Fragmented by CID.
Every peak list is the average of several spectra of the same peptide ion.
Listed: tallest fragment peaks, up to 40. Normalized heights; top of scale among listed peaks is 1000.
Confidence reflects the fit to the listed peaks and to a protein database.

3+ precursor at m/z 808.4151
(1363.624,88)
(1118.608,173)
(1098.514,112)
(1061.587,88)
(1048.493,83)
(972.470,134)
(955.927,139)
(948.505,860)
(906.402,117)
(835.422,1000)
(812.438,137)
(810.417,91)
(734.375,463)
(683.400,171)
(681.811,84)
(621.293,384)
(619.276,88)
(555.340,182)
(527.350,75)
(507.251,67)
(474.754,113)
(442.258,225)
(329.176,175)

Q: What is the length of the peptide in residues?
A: 21 residues.

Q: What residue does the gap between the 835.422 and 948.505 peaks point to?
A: The two peaks differ by 113.083; this matches leucine or isoleucine (L/I), residue mass 113.084.

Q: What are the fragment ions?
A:
507.251  y4
621.293  y5 +N
734.375  y6 +I
835.422  y7 +T
948.505  y8 +I
474.754  y8²⁺
1061.587  y9 +I
1118.608  y10 +G
329.176  b3 +TLN
442.258  b4 +L
555.340  b5 +L
683.400  b6 +Q
812.438  b7 +E
972.470  b8 +C(cam)
527.350  a5

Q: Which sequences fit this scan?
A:
* TLNLLQEC(cam)FGEGIITINQMTK	high

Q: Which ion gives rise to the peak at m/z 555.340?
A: The ion at m/z 555.340 is b5, corresponding to the first 5 residues (TLNLL), charge 1+.

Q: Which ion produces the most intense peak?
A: The peak at m/z 835.422 is the ion y7, which here means the last 7 residues (TINQMTK), charge 1+.

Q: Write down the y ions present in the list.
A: y4, y5, y6, y7, y8, y9 and y10.